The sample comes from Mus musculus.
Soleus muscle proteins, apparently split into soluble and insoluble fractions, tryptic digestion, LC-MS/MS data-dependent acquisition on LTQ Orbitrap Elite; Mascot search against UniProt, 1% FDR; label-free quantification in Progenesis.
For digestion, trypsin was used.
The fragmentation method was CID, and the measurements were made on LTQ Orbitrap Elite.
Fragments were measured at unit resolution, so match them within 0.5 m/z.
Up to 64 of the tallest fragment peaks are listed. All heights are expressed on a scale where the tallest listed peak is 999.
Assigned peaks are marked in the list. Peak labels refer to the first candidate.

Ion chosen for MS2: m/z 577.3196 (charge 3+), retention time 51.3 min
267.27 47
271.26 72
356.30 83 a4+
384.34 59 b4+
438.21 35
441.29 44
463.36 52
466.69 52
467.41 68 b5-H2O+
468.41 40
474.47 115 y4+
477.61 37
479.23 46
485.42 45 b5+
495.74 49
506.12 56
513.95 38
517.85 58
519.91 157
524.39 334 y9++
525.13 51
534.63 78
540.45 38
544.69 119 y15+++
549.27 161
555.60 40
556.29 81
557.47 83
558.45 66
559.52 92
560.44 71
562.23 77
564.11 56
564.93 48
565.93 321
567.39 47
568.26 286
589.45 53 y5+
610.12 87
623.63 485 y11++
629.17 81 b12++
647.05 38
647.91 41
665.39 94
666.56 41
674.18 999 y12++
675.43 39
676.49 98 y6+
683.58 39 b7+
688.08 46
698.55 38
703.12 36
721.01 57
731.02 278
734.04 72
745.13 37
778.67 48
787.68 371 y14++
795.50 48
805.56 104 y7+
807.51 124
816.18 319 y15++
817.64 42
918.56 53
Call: VGNLTVVGK(+57.02)ESDSVLR (probable)
Calculated mass: 1728.9370 Da | Precursor error: -0.0 ppm | Explained intensity: 48% | Neutral mass: 1728.937 Da